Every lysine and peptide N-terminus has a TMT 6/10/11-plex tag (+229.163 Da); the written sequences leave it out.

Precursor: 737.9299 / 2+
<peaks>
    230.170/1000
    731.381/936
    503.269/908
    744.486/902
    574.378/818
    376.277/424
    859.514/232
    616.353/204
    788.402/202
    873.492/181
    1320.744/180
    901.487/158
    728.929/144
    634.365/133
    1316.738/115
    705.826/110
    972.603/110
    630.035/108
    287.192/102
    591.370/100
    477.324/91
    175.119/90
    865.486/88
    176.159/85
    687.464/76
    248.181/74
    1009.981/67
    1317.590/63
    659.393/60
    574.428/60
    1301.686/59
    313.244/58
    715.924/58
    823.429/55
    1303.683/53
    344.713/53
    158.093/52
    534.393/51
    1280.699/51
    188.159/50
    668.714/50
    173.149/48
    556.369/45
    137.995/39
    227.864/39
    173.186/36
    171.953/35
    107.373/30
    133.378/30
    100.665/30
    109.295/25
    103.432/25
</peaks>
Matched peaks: y1 +K = 376.277; y2 +T = 477.324; y3 +P = 574.378; y4 +L = 687.464; y5 +G = 744.486; y6 +N(+0.98) = 859.514; y7 +I = 972.603; b1 +G = 287.192; b3 +TD = 503.269; b4 +I = 616.353; b5 +N(+0.98) = 731.381; b6 +G = 788.402; b7 +L = 901.487; y3-18 = 556.369; a7 = 873.492; prec-18(2+) = 728.929; intact tag = 230.170
Ranking:
#1 GTDIN(+0.98)GLPTK, 0.99
Modified residues: deamidation on N5 | Explained intensity: 74% | Backbone bonds with an ion: 8 of 9 | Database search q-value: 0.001 | Measured neutral mass: 1473.845 Da | Order not fixed by the main ion series: T2-D3

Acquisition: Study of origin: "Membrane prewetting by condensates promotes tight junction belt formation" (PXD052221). This sample is of Canis lupus familiaris origin. Sample details: strain: MDCK-II. The proteins had been digested by trypsin. The mass spectrometer used for acquisition was Orbitrap Fusion Lumos.